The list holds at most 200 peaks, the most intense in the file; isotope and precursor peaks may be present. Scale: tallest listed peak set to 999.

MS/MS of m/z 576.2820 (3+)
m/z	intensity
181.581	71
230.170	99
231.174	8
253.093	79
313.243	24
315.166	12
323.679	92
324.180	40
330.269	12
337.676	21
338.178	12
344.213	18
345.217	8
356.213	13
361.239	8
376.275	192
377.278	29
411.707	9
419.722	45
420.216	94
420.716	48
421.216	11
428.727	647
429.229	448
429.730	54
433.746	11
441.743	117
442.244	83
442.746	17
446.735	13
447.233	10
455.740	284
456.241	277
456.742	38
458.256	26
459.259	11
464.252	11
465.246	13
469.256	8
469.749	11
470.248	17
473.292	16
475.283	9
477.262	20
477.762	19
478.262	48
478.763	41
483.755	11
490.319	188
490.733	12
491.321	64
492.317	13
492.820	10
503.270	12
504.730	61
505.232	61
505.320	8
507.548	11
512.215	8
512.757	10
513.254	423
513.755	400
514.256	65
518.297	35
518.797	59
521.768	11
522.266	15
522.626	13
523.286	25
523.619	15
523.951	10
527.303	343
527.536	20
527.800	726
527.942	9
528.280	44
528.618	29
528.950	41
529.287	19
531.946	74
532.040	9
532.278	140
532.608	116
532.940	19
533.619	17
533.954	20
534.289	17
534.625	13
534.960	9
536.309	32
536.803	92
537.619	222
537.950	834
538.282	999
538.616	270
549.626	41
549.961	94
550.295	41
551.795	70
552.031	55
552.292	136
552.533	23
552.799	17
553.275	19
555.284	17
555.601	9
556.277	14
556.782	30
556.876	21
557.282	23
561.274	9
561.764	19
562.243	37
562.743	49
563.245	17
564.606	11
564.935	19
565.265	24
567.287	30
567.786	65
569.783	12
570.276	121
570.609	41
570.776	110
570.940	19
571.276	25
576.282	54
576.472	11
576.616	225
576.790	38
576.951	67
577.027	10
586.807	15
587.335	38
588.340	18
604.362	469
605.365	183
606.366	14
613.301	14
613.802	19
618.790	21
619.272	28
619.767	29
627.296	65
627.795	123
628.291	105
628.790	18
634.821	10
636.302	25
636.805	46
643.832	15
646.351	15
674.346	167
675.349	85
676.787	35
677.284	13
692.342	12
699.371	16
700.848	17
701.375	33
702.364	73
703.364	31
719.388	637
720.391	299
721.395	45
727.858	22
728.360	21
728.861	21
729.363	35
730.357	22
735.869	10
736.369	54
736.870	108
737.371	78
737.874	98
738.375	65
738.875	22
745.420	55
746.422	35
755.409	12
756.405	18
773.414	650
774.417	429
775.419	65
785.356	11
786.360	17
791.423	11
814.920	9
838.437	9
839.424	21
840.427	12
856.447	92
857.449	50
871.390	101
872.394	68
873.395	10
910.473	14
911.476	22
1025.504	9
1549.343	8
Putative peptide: (+229.16)-NNS(+79.97)FVHDNNK(+229.16) (prob. 99%)
PTMs: a TMT 6/10/11-plex tag on the N-terminus, phosphorylation on S3 and a TMT 6/10/11-plex tag on K10
Elemental formula: C65[13C]8H114N19[15N]2O25P
Mass error: +0.0 ppm
Intensity explained: 51%
Bond coverage: 9 of 9
Protein: Uncharacterized protein (PF3D7_1238500, Q8I538)
Residues: 719-728
Observed mass: 1725.824 Da
Residues whose order the peaks leave open: none
Fragment annotation: 230.170 = tag ion; 231.174 = tag ion isotope; 253.093 = int HD; 344.213 = b1+; 345.217 = b1+ isotope; 376.275 = y1+; 377.278 = y1+ isotope; 419.722 = y5-H2O++; 420.216 = y5-NH3++; 420.716 = y5-NH3++ isotope; 421.216 = y5-NH3++ 2nd isotope; 428.727 = y5++; 429.229 = y5++ isotope; 429.730 = y5++ 2nd isotope; 455.740 = b6-H3PO4++; 456.241 = b6-H3PO4++ isotope; 456.742 = b6-H3PO4++ 2nd isotope; 458.256 = b2+; 459.259 = b2+ isotope; 469.256 = y6-H2O++; 469.749 = y6-NH3++; 473.292 = y2-NH3+; 478.262 = y6++; 478.763 = y6++ isotope; 490.319 = y2+; 491.321 = y2+ isotope; 504.730 = b6++; 505.232 = b6++ isotope; 513.254 = b7-H3PO4++; 513.755 = b7-H3PO4++ isotope; 514.256 = b7-H3PO4++ 2nd isotope; 551.795 = y7++; 562.243 = b7++; 562.743 = b7++ isotope; 563.245 = b7++ 2nd isotope; 570.276 = parent-H2O+++; 570.609 = parent-H2O+++ isotope; 570.940 = parent-H2O+++ 2nd isotope; 571.276 = parent-H2O+++ 3rd isotope; 576.282 = parent+++; 587.335 = y3-NH3+; 588.340 = y3-NH3+ isotope; 604.362 = y3+; 605.365 = y3+ isotope; 606.366 = y3+ 2nd isotope; 627.296 = b9-H3PO4++; 674.346 = b4-H3PO4+; 675.349 = b4-H3PO4+ isotope; 701.375 = y4-H2O+; 702.364 = y4-NH3+; 703.364 = y4-NH3+ isotope; 719.388 = y4+; 720.391 = y4+ isotope; 721.395 = y4+ 2nd isotope; 773.414 = b5-H3PO4+; 774.417 = b5-H3PO4+ isotope; 775.419 = b5-H3PO4+ 2nd isotope; 838.437 = y5-H2O+; 839.424 = y5-NH3+; 840.427 = y5-NH3+ isotope; 856.447 = y5+; 857.449 = y5+ isotope; 871.390 = b5+; 872.394 = b5+ isotope; 873.395 = b5+ 2nd isotope; 910.473 = b6-H3PO4+; 1025.504 = b7-H3PO4+

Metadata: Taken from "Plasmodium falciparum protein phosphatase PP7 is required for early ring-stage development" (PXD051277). Sampled organism(s): Plasmodium falciparum 3D7. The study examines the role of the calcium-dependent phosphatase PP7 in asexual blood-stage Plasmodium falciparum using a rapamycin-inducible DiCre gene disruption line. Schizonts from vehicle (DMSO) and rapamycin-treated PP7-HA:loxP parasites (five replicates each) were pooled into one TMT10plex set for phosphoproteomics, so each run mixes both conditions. Sample conditions: strain: 3D7 DiCre PP7-HA:loxP; material: schizonts (saponin-lysed parasite pellet); medium: RPMI 1640 with Albumax II in human erythrocytes; extract: SMOAC phosphopeptide enrichment, basic reversed-phase fractionation; tmt channels: vehicle (DMSO) vs rapamycin-induced PP7 disruption, 5 each; fraction: fraction 4. The peptides result from digestion with trypsin. Fragmentation by CID; spectra measured on Orbitrap Eclipse.